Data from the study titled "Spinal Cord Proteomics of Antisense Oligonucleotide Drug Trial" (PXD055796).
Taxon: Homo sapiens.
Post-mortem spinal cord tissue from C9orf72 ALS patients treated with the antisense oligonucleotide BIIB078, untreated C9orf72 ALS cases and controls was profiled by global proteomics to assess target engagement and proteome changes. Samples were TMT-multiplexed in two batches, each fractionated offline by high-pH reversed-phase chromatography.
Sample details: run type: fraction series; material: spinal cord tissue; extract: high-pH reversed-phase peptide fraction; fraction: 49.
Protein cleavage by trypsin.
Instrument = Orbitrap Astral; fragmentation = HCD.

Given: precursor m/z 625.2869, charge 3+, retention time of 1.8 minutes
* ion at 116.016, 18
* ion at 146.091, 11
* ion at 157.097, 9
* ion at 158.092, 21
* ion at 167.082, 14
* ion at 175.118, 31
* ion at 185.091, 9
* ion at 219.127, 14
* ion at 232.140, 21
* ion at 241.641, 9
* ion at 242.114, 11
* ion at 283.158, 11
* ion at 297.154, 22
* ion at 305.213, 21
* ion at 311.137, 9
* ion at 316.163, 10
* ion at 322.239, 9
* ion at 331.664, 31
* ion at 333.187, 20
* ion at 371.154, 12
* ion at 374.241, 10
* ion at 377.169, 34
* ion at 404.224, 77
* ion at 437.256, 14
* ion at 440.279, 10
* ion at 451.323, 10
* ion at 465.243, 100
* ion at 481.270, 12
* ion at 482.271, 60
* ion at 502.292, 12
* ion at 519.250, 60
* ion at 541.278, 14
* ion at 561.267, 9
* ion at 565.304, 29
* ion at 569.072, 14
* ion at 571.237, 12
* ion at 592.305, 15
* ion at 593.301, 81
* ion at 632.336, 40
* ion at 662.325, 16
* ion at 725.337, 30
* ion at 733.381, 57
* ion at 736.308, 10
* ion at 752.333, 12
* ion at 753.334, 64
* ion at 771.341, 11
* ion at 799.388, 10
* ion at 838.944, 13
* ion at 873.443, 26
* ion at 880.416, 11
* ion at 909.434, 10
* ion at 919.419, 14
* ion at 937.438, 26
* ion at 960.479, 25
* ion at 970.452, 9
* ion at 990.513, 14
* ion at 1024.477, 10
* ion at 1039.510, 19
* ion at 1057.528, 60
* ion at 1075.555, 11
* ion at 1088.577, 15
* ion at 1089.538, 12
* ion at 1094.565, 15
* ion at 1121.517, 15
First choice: (tmtpro)-C(cam)QC(cam)PSGM(ox)TLDATGR
Confidence: very strong
Modified residues: a TMTpro tag on the N-terminus, carbamidomethylation on C1, carbamidomethylation on C3 and oxidation on M7
Molecular formula: C67[13C]7H125N21[15N]2O27S3
Theoretical neutral mass: 1872.8453 Da
Error: -3.4 ppm
Source protein: Fibrillin-1 (FBN1, P35555)
Location: 935-948
Measured neutral mass: 1872.839 Da
Annotation:
175.12,y1
232.14,y2
333.19,y3
404.22,y4
519.25,y5
632.34,y6
733.38,y7
880.42,y8
1024.48,y10
1121.52,y11
561.27,y11++
465.24,b1
593.30,b2
753.33,b3
158.09,y1-NH3
316.16,y3-NH3
873.44,y9-CH4SO
1057.53,y11-CH4SO
736.31,b3-NH3
565.30,a2
725.34,a3
157.10,int(PS-CO)
167.08,int(PS-H2O)
185.09,int(PS)
242.11,int(PSG)
305.21,cleaved tag